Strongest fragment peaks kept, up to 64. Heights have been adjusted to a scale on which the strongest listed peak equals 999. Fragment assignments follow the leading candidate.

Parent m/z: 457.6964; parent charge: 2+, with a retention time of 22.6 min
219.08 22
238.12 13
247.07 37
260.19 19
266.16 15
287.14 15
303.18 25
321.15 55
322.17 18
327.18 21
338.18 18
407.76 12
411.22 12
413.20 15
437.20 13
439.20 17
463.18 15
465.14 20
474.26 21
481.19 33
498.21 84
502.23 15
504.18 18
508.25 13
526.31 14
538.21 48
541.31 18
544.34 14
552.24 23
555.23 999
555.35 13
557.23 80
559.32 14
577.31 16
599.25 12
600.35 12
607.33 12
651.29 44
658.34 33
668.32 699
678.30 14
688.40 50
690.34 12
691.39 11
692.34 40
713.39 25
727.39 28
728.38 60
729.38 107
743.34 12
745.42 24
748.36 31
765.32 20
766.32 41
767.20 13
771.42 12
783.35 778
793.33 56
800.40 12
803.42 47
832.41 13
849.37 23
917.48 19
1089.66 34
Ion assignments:
m/z 338.18: y2+
m/z 498.21: y3+
m/z 555.23: y4+
m/z 668.32: y5+
m/z 783.35: y6+
m/z 247.07: b2+
m/z 321.15: y2-NH3+
m/z 481.19: y3-NH3+
m/z 538.21: y4-NH3+
m/z 651.29: y5-NH3+
m/z 766.32: y6-NH3+
m/z 219.08: a2+
Possible identities:
- MDIGC(cam)YR (0.99)
PTMs: carbamidomethylation on C5 | Elemental formula: C37H59N11O12S2 | Monoisotopic mass: 913.3786 Da | Mass error: -0.4 ppm | Matched intensity: 70% | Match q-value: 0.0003 | Taxon: Flavobacterium johnsoniae | Neutral mass: 913.378 Da | Order not shown by the fragments: Y6-R7

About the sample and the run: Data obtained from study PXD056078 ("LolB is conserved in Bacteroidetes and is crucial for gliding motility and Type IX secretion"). The sample was prepared from Flavobacterium johnsoniae. The digesting enzyme was trypsin. Spectrometer: timsTOF Pro.